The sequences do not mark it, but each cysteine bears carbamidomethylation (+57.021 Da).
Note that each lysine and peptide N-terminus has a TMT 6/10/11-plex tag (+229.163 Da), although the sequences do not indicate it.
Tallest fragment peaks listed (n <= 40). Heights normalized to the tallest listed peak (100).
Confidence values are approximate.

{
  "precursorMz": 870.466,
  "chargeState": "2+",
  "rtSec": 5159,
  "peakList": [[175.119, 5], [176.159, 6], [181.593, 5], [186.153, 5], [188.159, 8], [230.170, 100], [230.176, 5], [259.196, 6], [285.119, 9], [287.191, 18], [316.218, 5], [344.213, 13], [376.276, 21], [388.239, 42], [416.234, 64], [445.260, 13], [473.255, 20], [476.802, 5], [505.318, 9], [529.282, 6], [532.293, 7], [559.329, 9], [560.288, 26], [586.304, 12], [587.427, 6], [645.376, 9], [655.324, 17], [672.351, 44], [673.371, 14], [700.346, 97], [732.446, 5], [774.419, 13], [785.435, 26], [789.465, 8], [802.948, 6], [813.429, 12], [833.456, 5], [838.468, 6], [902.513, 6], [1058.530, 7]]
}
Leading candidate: NESLTSM[Oxidation]NLEK
Probability correct: 99%
PTMs: oxidation on M7
Calculated mass: 1738.9177 Da
Bonds covered: 8 of 10
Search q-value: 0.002
Neutral mass: 1738.917 Da
Residues the ladder does not order: S6-M7, N8-L9
Fragment matches: 230.170 (whole tag), 316.218 (a1), 344.213 (b1), 376.276 (y1), 445.260 (a2), 473.255 (b2), 505.318 (y2), 532.293 (a3), 560.288 (b3), 645.376 (a4), 673.371 (b4), 732.446 (y4), 774.419 (b5), 838.468 (p-CH4SO++), 902.513 (y6-CH4SO), 1058.530 (b8-CH4SO)

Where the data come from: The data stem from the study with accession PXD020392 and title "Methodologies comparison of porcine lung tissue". Origin (species): Sus scrofa domesticus. The sample: material: lung tissue; tmt mix: control and hydrogen sulfide inhalation lung samples; fraction: fraction 4. The proteins underwent trypsin digestion. Peptides were fragmented with HCD and the spectra were recorded on Orbitrap Fusion Lumos.